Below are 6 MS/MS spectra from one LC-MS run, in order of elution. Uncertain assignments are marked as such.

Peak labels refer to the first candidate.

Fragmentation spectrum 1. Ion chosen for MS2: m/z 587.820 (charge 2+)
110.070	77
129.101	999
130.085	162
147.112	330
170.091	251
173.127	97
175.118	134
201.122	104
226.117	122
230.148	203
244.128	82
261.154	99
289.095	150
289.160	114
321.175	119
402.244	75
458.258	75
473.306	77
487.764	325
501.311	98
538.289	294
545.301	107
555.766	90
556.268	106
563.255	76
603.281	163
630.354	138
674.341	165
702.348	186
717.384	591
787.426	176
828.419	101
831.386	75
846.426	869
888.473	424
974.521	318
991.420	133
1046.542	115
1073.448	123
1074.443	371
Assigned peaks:
175.12: y1
289.16: y2
402.24: y3
501.31: y4
630.35: y5
717.38: y6
846.43: y7
974.52: y8
487.76: y8++
538.29: y9++
201.12: b2
458.26: b4
828.42: y7-H2O
173.13: a2
230.15: internal TK
Interpretation: VTKESEVLNR
Match confidence: 99%
Share of listed intensity explained: 43% | Bond coverage: 9 of 9 | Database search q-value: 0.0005

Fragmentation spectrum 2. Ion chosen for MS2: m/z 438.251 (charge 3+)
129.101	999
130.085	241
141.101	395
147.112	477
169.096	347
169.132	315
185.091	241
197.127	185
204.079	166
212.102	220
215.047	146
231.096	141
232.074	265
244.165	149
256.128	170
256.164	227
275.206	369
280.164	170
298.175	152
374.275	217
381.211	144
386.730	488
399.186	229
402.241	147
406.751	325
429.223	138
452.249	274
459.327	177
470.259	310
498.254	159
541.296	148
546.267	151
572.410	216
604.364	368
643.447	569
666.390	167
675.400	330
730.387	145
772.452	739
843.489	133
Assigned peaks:
147.11: y1
275.21: y2
374.28: y3
604.36: y5
675.40: y6
772.45: y7
386.73: y7++
843.49: y8
169.10: b2
470.26: b5
541.30: b6
129.10: y1-H2O
130.09: y1-NH3
452.25: b5-H2O
141.10: a2
169.13: internal PV-CO
197.13: internal PV
231.10: internal TE
280.16: internal PVT-H2O
298.18: internal PVT
399.19: internal PATE
498.25: internal PATEV
Interpretation: APVTTAPATEVKK
Match confidence: 99%
Share of listed intensity explained: 66% | Bond coverage: 8 of 12 | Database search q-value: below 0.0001

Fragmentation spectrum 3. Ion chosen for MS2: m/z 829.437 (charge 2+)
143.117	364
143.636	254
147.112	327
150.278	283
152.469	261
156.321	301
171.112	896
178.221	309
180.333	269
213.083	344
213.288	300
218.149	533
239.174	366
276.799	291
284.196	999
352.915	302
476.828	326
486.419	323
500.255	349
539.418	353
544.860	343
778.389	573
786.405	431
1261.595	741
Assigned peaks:
147.11: y1
218.15: y2
778.39: y8
1261.60: y13
171.11: b2
284.20: b3
143.12: a2
Interpretation: VALITGSTHGLGMAMAK
Match confidence: 90%
Share of listed intensity explained: 45% | Bond coverage: 6 of 16 | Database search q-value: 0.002

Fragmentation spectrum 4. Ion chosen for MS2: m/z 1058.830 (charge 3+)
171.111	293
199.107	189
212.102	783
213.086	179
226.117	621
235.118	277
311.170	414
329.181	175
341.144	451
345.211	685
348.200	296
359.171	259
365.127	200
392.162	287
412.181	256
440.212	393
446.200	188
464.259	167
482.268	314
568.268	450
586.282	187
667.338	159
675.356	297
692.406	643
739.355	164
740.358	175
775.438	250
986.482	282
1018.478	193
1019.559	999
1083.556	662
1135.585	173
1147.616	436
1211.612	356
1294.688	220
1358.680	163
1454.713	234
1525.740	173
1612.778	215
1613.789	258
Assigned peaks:
345.21: y3
482.27: y4
692.41: y6
1083.56: y9
1211.61: y11
1358.68: y12
171.11: b2
329.18: b4
586.28: b7
464.26: y4-H2O
775.44: y7-CH4SO
1019.56: y9-CH4SO
1147.62: y11-CH4SO
1294.69: y12-CH4SO
1454.71: y13-CH4SO
1525.74: y14-CH4SO
1612.78: y15-CH4SO
311.17: b4-H2O
440.21: b5-H2O
568.27: b7-H2O
667.34: b8-H2O
226.12: internal GAP
348.20: internal PLH
359.17: internal PNF
365.13: internal C[+57.0215]FG
392.16: internal PFM[+15.9949]
446.20: internal PNFS
739.36: internal PFM[+15.9949]PLH
1613.79: y15-CH4SO 13C
Interpretation: VAGTEAGVTEPQPNFSAC[+57.0215]FGAPFM[+15.9949]PLHPTK
Match confidence: 90%
Share of listed intensity explained: 75% | Bond coverage: 9 of 29 | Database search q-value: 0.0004

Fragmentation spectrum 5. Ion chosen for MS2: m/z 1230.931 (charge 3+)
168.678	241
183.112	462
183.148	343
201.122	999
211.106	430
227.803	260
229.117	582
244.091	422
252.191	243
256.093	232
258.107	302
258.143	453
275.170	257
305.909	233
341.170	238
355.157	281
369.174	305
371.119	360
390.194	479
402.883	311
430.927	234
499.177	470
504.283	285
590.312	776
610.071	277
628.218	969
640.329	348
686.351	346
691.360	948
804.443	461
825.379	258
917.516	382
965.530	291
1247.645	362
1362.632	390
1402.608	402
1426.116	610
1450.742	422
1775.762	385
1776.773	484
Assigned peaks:
275.17: y2
390.19: y3
590.31: y5
691.36: y6
804.44: y7
1247.65: y11
229.12: b2
258.14: y2-NH3
211.11: b2-H2O
686.35: b7-H2O
201.12: a2
Interpretation: EVISAFGLM[+15.9949]NEKFEAANTSSVTTNESLLTSLDQK
Match confidence: 60%

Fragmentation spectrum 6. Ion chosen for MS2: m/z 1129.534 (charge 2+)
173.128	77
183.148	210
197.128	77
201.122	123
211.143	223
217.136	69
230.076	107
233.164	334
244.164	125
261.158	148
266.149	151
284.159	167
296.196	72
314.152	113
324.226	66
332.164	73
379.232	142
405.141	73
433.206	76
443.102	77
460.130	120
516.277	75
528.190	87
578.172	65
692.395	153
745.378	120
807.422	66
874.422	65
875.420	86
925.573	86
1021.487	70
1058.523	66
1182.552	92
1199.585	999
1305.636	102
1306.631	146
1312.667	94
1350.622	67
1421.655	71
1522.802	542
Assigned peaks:
1199.59: y10
1312.67: y11
1522.80: y13
230.08: b2
460.13: b4
1182.55: y10-NH3
443.10: b4-NH3
324.23: internal LPL
Interpretation: DNDDYLPLIPANNWNNTLR
Match confidence: 90%
Share of listed intensity explained: 37% | Bond coverage: 5 of 18 | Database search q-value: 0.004

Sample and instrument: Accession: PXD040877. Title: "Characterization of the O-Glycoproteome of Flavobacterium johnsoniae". The sample was prepared from Flavobacterium johnsoniae UW101. The sample: strain: UW101; material: soluble fraction; extract: SDS-PAGE gel bands, trypsin digest. Enzyme used for proteolysis: trypsin. Run on Orbitrap Fusion Lumos.